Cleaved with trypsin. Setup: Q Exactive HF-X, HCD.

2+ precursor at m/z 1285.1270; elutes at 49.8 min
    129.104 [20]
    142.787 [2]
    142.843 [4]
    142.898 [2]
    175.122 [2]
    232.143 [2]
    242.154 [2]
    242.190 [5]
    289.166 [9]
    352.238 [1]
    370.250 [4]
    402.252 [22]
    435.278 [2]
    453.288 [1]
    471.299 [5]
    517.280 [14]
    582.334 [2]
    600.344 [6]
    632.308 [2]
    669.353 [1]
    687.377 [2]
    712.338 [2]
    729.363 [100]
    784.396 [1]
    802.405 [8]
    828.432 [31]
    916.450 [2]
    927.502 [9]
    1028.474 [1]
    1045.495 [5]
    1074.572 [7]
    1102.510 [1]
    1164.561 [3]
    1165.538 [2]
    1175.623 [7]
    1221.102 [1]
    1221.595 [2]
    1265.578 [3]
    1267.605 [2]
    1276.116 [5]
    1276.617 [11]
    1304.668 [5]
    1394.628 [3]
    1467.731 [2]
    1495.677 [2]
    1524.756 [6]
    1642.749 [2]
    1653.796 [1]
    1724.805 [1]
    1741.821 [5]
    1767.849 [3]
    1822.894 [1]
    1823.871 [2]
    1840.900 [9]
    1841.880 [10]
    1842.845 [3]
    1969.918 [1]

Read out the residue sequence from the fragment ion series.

Precursor m/z = 1285.1270, charge = 2+, neutral mass = 2568.239 Da.

From a start of water plus a proton (19.018), the y ions read from the C-terminal end:
y1 175.122: +156.104 = R
y2 232.143: +57.021 = G
y3 289.166: +57.023 = G
y4 402.252: +113.086 = L/I
y5 517.280: +115.028 = D
y6 632.308: +115.028 = D
y7 729.363: +97.055 = P
y8 828.432: +99.069 = V
y9 927.502: +99.070 = V
y10 1074.572: +147.070 = F
y11 1175.623: +101.051 = T
y12 1304.668: +129.045 = E
y13 1467.731: +163.063 = Y
y14 1524.756: +57.025 = G
y15 1653.796: +129.040 = E
y16 1767.849: +114.053 = N
y18 1969.918: +202.069 = a gap, perhaps A + M, or D + S
From the final y ion to the whole peptide (MH+): 599.33 = a stretch that the mass alone does not identify

b ladder (N-terminus first), start = proton (1.007):
b(n) 242.154: +241.147 = a gap, perhaps L/I + Q
b(n) 370.250: +128.096 = K
b(n) 471.299: +101.049 = T
b(n) 600.344: +129.045 = E
b(n) 687.377: +87.033 = S
b(n) 802.405: +115.028 = D
b(n) 916.450: +114.045 = N
b(n) 1045.495: +129.045 = E
b(n) 1102.510: +57.015 = G
b(n) 1265.578: +163.068 = Y
b(n) 1394.628: +129.050 = E
b(n) 1495.677: +101.049 = T
b(n) 1642.749: +147.072 = F
b(n) 1741.821: +99.072 = V
b(n) 1840.900: +99.079 = V

Sequence with mass gaps: (241.147 Da)KTESDNEGYETFVVPDDLGGR. I and L are not distinguished.

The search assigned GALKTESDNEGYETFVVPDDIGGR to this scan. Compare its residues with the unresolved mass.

Gap 241.147 -> GAL (241.143)
The whole peptide comes to 2568.198 Da, against 2568.239 measured.

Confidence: confident
Fragment ions:
y1+ 175.122
y2+ 232.143
b3+ 242.154
internal LK 242.190
y3+ 289.166
b4-H2O+ 352.238
b4+ 370.250
y4+ 402.252
b5-H2O+ 453.288
b5+ 471.299
y5+ 517.280
b6-H2O+ 582.334
b6+ 600.344
y6+ 632.308
b7+ 687.377
y7-NH3+ 712.338
y7+ 729.363
b8-H2O+ 784.396
b8+ 802.405
y8+ 828.432
b9+ 916.450
y9+ 927.502
b10-NH3+ 1028.474
b10+ 1045.495
y10+ 1074.572
b11+ 1102.510
y21++ 1164.561
y11+ 1175.623
y22++ 1221.102
y22++ M+1 1221.595
b12+ 1265.578
parent-H2O++ 1276.116
parent-NH3++ 1276.617
y12+ 1304.668
b13+ 1394.628
y13+ 1467.731
b14+ 1495.677
y14+ 1524.756
b15+ 1642.749
y15+ 1653.796
b16+ 1741.821
y16+ 1767.849
b17-NH3+ 1823.871
b17+ 1840.900
y18+ 1969.918